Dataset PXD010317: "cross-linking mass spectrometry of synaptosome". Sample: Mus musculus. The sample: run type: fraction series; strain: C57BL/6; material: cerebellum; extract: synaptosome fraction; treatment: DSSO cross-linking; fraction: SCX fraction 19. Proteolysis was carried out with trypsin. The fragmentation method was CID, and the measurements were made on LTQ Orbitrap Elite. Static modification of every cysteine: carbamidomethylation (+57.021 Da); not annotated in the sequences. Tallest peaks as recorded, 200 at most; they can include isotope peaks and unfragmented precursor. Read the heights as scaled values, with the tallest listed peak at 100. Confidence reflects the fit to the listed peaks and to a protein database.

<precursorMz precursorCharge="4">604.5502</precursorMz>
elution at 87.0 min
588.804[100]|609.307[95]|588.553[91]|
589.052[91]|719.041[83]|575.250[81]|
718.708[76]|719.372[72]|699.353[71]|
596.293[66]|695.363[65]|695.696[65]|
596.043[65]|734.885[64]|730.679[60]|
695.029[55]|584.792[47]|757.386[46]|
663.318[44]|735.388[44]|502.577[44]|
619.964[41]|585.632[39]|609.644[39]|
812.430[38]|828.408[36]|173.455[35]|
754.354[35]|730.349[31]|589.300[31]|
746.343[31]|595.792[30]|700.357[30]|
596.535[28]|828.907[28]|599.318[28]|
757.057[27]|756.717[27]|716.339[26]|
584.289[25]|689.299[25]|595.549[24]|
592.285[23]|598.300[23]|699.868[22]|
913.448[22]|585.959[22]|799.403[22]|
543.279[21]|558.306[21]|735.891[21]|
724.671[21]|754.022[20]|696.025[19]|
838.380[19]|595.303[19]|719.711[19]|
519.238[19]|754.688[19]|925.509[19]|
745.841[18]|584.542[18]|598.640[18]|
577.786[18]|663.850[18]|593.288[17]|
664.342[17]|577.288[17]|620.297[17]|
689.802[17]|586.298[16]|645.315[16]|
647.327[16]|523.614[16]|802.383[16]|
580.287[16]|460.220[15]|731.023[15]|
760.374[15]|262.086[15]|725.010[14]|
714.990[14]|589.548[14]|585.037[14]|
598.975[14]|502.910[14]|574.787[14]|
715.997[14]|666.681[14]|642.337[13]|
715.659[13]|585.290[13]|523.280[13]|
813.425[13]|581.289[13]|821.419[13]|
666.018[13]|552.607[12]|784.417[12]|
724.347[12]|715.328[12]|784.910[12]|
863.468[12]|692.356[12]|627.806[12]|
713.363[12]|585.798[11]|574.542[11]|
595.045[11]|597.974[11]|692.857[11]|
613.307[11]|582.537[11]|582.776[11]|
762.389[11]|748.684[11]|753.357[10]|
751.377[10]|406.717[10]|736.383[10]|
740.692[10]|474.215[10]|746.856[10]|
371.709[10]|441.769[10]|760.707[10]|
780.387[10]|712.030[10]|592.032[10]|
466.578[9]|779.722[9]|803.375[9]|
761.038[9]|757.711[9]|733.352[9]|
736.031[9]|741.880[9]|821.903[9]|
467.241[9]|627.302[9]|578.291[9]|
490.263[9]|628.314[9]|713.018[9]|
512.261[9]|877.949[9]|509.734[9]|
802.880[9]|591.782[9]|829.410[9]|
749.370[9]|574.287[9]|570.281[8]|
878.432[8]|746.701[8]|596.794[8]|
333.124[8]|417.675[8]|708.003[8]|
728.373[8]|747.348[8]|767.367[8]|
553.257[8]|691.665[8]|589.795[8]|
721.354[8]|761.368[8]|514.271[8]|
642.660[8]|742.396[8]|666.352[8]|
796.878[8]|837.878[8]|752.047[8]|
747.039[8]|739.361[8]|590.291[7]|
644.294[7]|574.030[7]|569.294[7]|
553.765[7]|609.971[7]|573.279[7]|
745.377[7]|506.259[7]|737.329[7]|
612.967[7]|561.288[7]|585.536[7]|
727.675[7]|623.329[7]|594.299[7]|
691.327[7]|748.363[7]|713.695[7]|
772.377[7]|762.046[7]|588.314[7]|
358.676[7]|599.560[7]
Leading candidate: M(ox)NASERELAACQLLISQHEAK
Certainty: near certain
PTMs: oxidation on M1
Chemical formula: C99H167N31O35S2
Monoisotopic mass: 2414.1682 Da
Matched intensity: 36%
Bond coverage: 13 of 20
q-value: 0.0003
What each peak is: prec-CH4SO++++ iso1 = 588.804; prec-CH4SO++++ = 588.553; prec-CH4SO++++ iso2 = 589.052; y19+++ iso1 = 719.041; y19+++ = 718.708; y19+++ iso2 = 719.372; y6 = 699.353; y18+++ iso1 = 695.363; y18+++ iso2 = 695.696; y13++ = 734.885; y18+++ = 695.029; y20+++ iso2 = 757.386; y13++ iso1 = 735.388; y7 = 812.430; prec-CH4SO++++ iso3 = 589.300; b13++ iso1 = 746.343; y6 iso1 = 700.357; y20+++ iso1 = 757.057; y20+++ = 756.717; b12++ = 689.299; y13++ iso2 = 735.891; y18+++ iso3 = 696.025; y19+++ iso3 = 719.711; y8 = 925.509; b13++ = 745.841; y11++ = 663.850; b12++ iso1 = 689.802; b14++ = 802.383; b2 = 262.086; y17+++ iso2 = 666.681; y17+++ = 666.018; y7++ = 406.717; b8++ = 474.215; y12+++ = 466.578; b19+++ = 733.352; y13+++ = 490.263; b9++ = 509.734; b14++ iso1 = 802.880; b3 = 333.124; b7++ = 417.675; y17+++ iso1 = 666.352; b13-NH3++ = 737.329; y5-H2O = 594.299